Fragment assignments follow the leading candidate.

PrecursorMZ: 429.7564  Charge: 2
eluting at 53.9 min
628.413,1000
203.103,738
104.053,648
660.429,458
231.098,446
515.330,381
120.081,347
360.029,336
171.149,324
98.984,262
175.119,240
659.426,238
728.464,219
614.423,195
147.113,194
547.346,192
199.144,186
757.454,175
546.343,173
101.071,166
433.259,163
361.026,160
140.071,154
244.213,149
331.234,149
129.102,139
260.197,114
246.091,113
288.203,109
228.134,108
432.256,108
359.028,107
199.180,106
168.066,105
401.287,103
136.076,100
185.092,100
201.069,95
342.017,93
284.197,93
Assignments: 175.119: y1, 288.203: y2, 401.287: y3, 515.330: y4, 628.413: y5, 757.454: y6, 231.098: b2, 203.103: a2
Suggested sequence: TELNLLR (secure, 99%)
Mods: none | Formula: C37H67N11O12 | Theoretical neutral mass: 857.4971 Da | Error: +1.4 ppm | Backbone bonds with an ion: 6 of 6 | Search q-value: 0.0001 | Source protein: Pep3/Vps18 beta-propeller domain-containing protein (EHI_040650, C4M5P4) | Position in protein: 1121-1127 | Measured neutral mass: 857.498 Da

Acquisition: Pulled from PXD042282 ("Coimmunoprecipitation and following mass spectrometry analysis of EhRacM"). The analysed material came from Entamoeba histolytica HM-1:IMSS. Sample details: strain: HM-1:IMSS; material: trophozoites; genotype: empty vector (pEhEx-HA mock); treatment: DSP crosslinking; medium: BIS medium; extract: anti-HA co-immunoprecipitation eluate. The sample was digested using trypsin. Instrument for these spectra: Orbitrap Fusion Lumos.